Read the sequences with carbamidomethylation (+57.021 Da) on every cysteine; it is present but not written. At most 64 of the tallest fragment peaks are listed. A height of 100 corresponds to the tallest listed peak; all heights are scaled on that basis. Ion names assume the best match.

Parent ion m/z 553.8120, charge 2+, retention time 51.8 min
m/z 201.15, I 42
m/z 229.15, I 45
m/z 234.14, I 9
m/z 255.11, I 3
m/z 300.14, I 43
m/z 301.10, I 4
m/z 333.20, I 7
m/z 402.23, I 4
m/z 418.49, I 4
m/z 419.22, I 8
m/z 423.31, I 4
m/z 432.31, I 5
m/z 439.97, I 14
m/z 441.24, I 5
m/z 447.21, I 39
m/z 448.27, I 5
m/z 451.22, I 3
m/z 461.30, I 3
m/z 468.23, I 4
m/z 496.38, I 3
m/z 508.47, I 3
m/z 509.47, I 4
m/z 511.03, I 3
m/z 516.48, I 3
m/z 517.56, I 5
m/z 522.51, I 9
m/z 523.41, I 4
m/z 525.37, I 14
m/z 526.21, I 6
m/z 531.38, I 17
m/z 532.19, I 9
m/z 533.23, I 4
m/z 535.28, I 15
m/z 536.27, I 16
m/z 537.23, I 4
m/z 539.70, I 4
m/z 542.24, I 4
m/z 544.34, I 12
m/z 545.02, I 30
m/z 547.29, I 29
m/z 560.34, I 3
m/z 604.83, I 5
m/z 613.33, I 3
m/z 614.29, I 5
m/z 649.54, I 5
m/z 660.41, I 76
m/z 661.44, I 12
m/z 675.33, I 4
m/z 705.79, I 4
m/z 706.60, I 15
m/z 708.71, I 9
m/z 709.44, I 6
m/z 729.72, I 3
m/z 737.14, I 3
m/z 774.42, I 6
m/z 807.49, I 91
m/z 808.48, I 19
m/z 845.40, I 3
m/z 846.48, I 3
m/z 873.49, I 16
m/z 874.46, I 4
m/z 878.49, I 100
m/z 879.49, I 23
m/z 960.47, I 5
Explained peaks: 878.49: y8; 807.49: y7; 660.41: y6; 229.15: b2; 300.14: b3; 201.15: a2; 447.21: b4; 545.02: parent-H2O^2; 547.29: y5; 879.49: y8 iso1; 808.48: y7 iso1; 873.49: b8; 439.97: y8^2; 661.44: y6 iso1; 234.14: y2; 419.22: a4; 333.20: y3; 774.42: b7; 432.31: y4; 960.47: b9; 448.27: b4 iso1; 675.33: b6; 874.46: b8 iso1; 542.24: b5-H2O; 496.38: y9^2; 560.34: b5
Likeliest peptide: DLAFLDVVSK
Match probability: 99%
Other possibilities: n/a
Modifications: none
Elemental formula: C51H83N11O16
Calculated mass: 1105.6019 Da
Error: +6.8 ppm
Intensity explained: 74%
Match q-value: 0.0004
Neutral mass: 1105.609 Da
Order not fixed by the main ion series: none

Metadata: Fragmentation: CID; instrument: Orbitrap Fusion ETD. Fragment masses are of low resolution, good to about 0.5 m/z. Material: synthetic peptides.